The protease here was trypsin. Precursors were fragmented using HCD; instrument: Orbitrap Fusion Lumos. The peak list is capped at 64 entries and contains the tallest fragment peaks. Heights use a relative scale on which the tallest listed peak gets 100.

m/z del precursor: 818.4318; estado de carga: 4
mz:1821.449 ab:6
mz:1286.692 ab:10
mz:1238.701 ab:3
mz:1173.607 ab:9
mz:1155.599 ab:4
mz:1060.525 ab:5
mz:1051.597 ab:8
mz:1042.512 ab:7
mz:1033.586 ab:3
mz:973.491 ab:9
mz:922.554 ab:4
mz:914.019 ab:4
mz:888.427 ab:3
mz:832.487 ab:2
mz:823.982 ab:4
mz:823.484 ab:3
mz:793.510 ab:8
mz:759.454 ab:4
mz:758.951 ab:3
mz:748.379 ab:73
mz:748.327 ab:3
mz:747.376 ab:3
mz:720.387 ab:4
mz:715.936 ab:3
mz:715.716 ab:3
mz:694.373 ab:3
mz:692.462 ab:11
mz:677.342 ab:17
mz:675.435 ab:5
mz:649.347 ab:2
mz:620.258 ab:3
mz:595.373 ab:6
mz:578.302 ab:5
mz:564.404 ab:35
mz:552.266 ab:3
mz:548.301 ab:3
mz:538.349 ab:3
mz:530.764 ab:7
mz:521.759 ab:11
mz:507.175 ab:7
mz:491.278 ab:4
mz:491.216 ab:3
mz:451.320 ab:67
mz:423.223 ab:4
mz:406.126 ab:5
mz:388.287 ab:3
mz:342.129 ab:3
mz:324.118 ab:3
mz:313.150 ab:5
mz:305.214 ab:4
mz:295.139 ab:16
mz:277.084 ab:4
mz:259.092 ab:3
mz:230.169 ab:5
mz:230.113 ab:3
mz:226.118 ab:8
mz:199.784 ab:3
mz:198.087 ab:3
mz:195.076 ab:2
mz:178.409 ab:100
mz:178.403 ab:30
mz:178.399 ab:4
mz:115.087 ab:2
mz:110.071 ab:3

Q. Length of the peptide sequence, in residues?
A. Residues: 24.

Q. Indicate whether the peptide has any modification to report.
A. Yes (a TMTpro tag on the N-terminus, oxidation on M12 and a TMTpro tag on K24).

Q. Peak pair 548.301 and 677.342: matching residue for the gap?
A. The peaks are 129.041 apart, matching glutamate (E) with residue mass 129.043.

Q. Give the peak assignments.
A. y1 at 451.32, y2 at 564.40, y3 at 692.46, y4 at 793.51, y5 at 922.55, y6 at 1051.60, b2 at 491.28, b3 at 548.30, b4 at 677.34, b5 at 748.38, b7 at 973.49, b8 at 1060.53, b9 at 1173.61, b10 at 1286.69, y3-NH3 at 675.44, y6-H2O at 1033.59, b8-H2O at 1042.51, b9-H2O at 1155.60, a4 at 649.35, a5 at 720.39, PQ internal at 226.12, TQ internal at 230.11, EE internal at 259.09, M[Oxidation]E internal at 277.08, PQS-H2O internal at 295.14, PQS internal at 313.15, M[Oxidation]EE internal at 406.13, LTM[Oxidation]E internal at 491.22, TM[Oxidation]EE internal at 507.18, cleaved tag at 305.21

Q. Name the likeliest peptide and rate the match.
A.
- [TMTpro]-GEGEAPQSLLTM[Oxidation]EEIQSVEETQIK[TMTpro]: confident

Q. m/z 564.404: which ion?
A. The annotation at m/z 564.404 is y2, which stands for the last 2 residues (IK), charge 1+.